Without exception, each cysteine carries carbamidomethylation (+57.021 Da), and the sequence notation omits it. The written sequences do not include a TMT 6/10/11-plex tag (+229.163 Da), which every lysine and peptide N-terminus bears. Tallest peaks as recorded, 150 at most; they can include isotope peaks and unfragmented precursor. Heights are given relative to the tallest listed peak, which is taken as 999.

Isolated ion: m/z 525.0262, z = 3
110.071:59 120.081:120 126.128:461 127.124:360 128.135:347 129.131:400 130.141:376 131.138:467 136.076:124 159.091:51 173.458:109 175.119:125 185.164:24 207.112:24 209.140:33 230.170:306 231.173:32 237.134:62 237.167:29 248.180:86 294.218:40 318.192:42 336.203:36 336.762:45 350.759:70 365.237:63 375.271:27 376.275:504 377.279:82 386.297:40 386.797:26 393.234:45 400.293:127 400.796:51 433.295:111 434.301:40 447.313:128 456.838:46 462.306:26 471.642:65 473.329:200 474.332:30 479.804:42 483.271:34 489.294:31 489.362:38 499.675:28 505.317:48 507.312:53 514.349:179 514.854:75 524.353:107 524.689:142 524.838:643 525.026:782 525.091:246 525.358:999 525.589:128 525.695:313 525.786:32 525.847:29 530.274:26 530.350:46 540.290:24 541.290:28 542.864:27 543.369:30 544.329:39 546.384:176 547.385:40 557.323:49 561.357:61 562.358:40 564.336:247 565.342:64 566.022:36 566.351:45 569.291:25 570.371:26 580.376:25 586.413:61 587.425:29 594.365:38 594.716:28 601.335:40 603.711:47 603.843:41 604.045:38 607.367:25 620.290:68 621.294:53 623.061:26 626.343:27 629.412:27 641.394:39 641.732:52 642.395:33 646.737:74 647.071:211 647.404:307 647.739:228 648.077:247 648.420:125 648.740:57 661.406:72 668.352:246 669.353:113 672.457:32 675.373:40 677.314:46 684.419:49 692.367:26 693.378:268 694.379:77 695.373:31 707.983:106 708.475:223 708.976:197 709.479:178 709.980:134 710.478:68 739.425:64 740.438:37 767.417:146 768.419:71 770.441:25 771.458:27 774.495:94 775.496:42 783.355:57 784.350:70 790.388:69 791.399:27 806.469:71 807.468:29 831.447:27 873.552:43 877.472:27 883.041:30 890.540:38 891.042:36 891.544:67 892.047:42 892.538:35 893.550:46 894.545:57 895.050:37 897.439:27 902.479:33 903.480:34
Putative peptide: KLVLDGIK (confidence 99%)
Mods: only the fixed ones
Elemental formula: C65[13C]12H136N13[15N]3O17
Calculated mass: 1572.0583 Da
Share of listed intensity explained: 42%
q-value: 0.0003
Neutral mass: 1572.057 Da
Labelled peaks:
| m/z | ion |
|---|---|
| 126.128 | reporter ion |
| 127.124 | reporter ion |
| 128.135 | reporter ion |
| 129.131 | reporter ion |
| 130.141 | reporter ion |
| 131.138 | reporter ion |
| 230.170 | cleaved tag |
| 231.173 | cleaved tag+i |
| 294.218 | b1(2+) |
| 350.759 | b2(2+) |
| 376.275 | y1 |
| 377.279 | y1+i |
| 400.293 | b3(2+) |
| 400.796 | b3(2+)+i |
| 456.838 | b4(2+) |
| 489.362 | y2 |
| 514.349 | b5(2+) |
| 514.854 | b5(2+)+i |
| 525.026 | precursor(3+) |
| 525.358 | precursor(3+)+i |
| 525.695 | precursor(3+)+2i |
| 542.864 | b6(2+) |
| 543.369 | b6(2+)+i |
| 546.384 | y3 |
| 547.385 | y3+i |
| 587.425 | b1 |
| 661.406 | y4 |
| 774.495 | y5 |
| 775.496 | y5+i |
| 873.552 | y6 |

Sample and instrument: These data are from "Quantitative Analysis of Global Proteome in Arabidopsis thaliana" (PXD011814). Material from Arabidopsis thaliana was analysed. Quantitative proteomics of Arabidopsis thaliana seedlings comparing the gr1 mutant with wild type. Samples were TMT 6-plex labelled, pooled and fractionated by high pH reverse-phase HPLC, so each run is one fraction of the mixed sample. Sample details: material: seedling. Proteins were cut into peptides with trypsin. Spectra were acquired by HCD fragmentation; the instrument was Q Exactive.